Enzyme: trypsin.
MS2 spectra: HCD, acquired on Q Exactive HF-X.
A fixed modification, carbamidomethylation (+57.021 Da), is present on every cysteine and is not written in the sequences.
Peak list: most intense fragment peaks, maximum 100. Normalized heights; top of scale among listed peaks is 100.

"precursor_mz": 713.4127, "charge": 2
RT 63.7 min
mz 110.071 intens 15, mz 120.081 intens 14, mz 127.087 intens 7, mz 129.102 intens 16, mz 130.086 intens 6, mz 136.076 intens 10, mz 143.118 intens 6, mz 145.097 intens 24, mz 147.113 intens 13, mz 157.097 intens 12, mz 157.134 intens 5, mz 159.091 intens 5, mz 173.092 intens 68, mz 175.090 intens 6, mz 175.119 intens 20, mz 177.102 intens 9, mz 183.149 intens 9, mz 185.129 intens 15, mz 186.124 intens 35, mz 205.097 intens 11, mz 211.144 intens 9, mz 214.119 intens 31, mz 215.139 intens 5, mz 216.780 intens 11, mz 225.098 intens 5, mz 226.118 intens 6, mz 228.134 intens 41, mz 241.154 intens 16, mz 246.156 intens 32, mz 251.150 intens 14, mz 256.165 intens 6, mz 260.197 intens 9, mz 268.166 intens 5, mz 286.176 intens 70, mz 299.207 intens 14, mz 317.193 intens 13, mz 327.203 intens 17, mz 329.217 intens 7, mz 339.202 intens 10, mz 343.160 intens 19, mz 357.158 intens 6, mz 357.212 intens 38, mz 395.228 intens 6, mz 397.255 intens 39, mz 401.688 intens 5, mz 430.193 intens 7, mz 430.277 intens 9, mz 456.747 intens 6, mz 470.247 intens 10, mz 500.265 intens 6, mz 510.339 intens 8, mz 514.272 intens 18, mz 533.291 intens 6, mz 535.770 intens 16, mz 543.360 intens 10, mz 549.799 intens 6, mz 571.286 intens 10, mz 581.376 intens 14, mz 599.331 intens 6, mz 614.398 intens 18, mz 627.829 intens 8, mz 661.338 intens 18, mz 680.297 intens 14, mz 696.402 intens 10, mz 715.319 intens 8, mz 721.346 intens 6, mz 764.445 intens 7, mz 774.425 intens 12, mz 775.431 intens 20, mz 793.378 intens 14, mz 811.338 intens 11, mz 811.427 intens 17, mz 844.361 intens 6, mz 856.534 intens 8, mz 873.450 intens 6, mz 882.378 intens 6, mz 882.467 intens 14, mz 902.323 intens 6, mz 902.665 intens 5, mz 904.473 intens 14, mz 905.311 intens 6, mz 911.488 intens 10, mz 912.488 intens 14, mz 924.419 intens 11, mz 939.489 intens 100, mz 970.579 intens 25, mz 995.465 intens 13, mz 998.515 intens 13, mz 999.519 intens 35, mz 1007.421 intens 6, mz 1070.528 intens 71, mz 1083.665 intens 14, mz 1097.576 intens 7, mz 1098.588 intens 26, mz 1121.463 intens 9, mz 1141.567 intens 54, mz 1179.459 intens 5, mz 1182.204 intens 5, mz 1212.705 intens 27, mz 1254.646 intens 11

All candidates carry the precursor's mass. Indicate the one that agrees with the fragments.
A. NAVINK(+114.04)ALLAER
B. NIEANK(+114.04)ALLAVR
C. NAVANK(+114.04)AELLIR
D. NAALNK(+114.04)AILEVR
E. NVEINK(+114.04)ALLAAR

Select E (NVEINK(+114.04)ALLAAR).

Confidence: 99%
Peak identities: 186.124 -> a2, 246.156 -> y2, 214.119 -> b2, 1212.705 -> y10, 970.579 -> y8, 175.119 -> y1, 343.160 -> b3, 614.398 -> y6, 1083.665 -> y9, 317.193 -> y3, 543.360 -> y5, 430.277 -> y4, 856.534 -> y7
Likely interfering peptide: TALAMGADDAIHIK (2+, m/z 713.87): 147.113 -> y1, 173.092 -> b2, 260.197 -> y2, 286.176 -> b3, 357.212 -> b4, 397.255 -> y3, 510.339 -> y4, 581.376 -> y5, 696.402 -> y6, 811.427 -> y7, 882.467 -> y8, 939.489 -> y9, 1070.528 -> y10, 1141.567 -> y11, 1254.646 -> y12